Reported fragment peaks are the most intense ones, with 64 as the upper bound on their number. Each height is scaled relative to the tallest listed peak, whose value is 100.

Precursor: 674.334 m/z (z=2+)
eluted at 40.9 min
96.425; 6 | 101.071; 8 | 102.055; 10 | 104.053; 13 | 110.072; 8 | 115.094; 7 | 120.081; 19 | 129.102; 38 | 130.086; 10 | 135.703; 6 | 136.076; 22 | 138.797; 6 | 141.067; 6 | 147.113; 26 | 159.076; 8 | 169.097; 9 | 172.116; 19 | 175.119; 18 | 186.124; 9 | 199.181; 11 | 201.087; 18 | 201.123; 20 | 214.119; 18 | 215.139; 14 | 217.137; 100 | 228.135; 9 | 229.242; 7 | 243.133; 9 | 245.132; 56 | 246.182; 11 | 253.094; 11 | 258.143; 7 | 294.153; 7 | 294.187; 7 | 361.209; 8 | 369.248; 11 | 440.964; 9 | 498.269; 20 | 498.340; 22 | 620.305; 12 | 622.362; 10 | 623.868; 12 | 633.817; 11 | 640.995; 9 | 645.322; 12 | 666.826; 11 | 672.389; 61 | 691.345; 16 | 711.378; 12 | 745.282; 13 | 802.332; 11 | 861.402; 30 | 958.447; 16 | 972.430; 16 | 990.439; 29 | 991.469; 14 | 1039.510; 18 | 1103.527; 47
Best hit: MLIEESFHDVK 99%
Modifications: none
Elemental formula: C60H94N14O19S
Theoretical neutral mass: 1346.6540 Da
Share of listed intensity explained: 48%
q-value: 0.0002
Protein match: Eukaryotic translation initiation factor 3 subunit I (TIF34, A0A8H6C367)
Location: 1-11
Organism: Candida albicans
Observed mass: 1346.653 Da
Identified fragments: 102.055 immonium E; 104.053 immonium M; 110.072 immonium H; 120.081 immonium F; 129.102 y1-H2O; 130.086 y1-NH3; 147.113 y1; 215.139 internal IE-CO; 217.137 a2; 243.133 internal IE; 245.132 b2; 246.182 y2; 253.094 internal HD; 361.209 y3; 498.269 y4; 861.402 y7; 972.430 y8-H2O; 990.439 y8; 1103.527 y9

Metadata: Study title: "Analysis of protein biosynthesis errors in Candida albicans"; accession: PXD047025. Material from Candida albicans was analysed. The study develops mass spectrometry and bioinformatics pipelines to detect low-level amino acid misincorporation across the Candida albicans proteome. It compares a wild-type strain with an engineered strain that misincorporates leucine at high levels at CUG codons. Each lysate was split into 8 gel fractions, and the fractions were reinjected using exclusion lists. Sample details: strain: T0; genotype: wild type; material: cells; medium: YPD; time: exponential phase (OD 1.0-1.5). The proteins underwent trypsin digestion. The peptides were measured on Q Exactive.